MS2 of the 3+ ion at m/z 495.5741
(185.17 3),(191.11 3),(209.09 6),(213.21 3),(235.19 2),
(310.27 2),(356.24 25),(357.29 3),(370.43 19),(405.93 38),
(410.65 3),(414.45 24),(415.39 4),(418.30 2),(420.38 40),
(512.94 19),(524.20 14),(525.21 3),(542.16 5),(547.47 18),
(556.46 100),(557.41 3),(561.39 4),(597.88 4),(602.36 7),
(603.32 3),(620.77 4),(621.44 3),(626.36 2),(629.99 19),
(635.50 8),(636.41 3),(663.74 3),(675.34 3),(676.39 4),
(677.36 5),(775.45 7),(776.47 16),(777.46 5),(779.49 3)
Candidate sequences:
  EPM[Oxidation]SVDAHNELVK 99%
Monoisotopic mass: 1483.6977 Da; Mass error: +1.9 ppm; Share of listed intensity explained: 74%; Backbone bonds with an ion: 6 of 12; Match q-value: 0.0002; Precursor neutral mass: 1483.700 Da; Order not fixed by the main ion series: E1-P2, V5-D6, N9-K13
Marked peaks: b2-H2O = 209.09, b3-H2O = 356.24, b3-H2O iso1 = 357.29, y6 2+ = 370.43, y7 2+ = 405.93, y11-H2O 3+ = 414.45, y11 3+ = 420.38, y9 2+ = 512.94, b5-H2O = 542.16, y10-H2O 2+ = 547.47, y10 2+ = 556.46, y5 = 602.36, y5 iso1 = 603.32, y11 2+ = 629.99, b6 = 675.34

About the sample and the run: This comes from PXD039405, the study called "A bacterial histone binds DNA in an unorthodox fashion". Sample conditions: organism: Bdellovibrio bacteriovorus; material: cells; extract: sucrose gradient top fraction (soluble cytosolic proteins); method: LTQ Orbitrap Velos, CID, 120 min stepped gradient. The proteins were cleaved with trypsin. Fragmented using CID. Fragment tolerance: 0.5 m/z.